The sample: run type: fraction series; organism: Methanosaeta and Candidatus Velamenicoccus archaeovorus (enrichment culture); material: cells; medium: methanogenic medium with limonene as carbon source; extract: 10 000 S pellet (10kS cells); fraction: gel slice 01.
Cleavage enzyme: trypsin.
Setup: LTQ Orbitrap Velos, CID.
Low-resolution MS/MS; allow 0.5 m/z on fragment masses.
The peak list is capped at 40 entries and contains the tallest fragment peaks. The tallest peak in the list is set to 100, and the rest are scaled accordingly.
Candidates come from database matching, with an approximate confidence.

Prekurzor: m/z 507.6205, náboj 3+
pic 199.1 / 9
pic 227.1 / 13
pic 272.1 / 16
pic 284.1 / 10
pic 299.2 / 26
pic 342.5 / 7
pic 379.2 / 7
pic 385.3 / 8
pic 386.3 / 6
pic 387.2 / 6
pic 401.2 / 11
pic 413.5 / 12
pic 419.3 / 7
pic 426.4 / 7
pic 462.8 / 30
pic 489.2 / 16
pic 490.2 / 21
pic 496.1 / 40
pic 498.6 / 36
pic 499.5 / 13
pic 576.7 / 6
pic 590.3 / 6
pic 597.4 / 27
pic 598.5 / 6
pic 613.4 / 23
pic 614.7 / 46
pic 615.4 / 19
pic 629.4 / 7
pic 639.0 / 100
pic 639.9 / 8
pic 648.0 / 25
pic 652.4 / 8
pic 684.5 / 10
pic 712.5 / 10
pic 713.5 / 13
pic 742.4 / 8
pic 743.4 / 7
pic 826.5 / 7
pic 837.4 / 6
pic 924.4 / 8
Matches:
#1 IIDYFGQSPIIVR, probability 99%
Calculated mass: 1519.8399 Da
Cleavages seen: 6 of 12
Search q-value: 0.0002
Observed mass: 1519.840 Da
Residues whose order the peaks leave open: Y4-F5, G6-Q7, P9-I10, I11-R13
Fragment ions:
pic 199.1 / 9 = a2+
pic 227.1 / 13 = b2+
pic 272.1 / 16 = none
pic 284.1 / 10 = none
pic 299.2 / 26 = y5++
pic 342.5 / 7 = none
pic 379.2 / 7 = none
pic 385.3 / 8 = none
pic 386.3 / 6 = none
pic 387.2 / 6 = y3+
pic 401.2 / 11 = none
pic 413.5 / 12 = none
pic 419.3 / 7 = b7++
pic 426.4 / 7 = y8-H2O++
pic 462.8 / 30 = b8++
pic 489.2 / 16 = none
pic 490.2 / 21 = none
pic 496.1 / 40 = none
pic 498.6 / 36 = none
pic 499.5 / 13 = none
pic 576.7 / 6 = none
pic 590.3 / 6 = y10++
pic 597.4 / 27 = y5+
pic 598.5 / 6 = y5+ iso1
pic 613.4 / 23 = none
pic 614.7 / 46 = none
pic 615.4 / 19 = b11-H2O++
pic 629.4 / 7 = none
pic 639.0 / 100 = y11-H2O++
pic 639.9 / 8 = none
pic 648.0 / 25 = y11++
pic 652.4 / 8 = b5+
pic 684.5 / 10 = y6+
pic 712.5 / 10 = none
pic 713.5 / 13 = none
pic 742.4 / 8 = none
pic 743.4 / 7 = none
pic 826.5 / 7 = none
pic 837.4 / 6 = b7+
pic 924.4 / 8 = b8+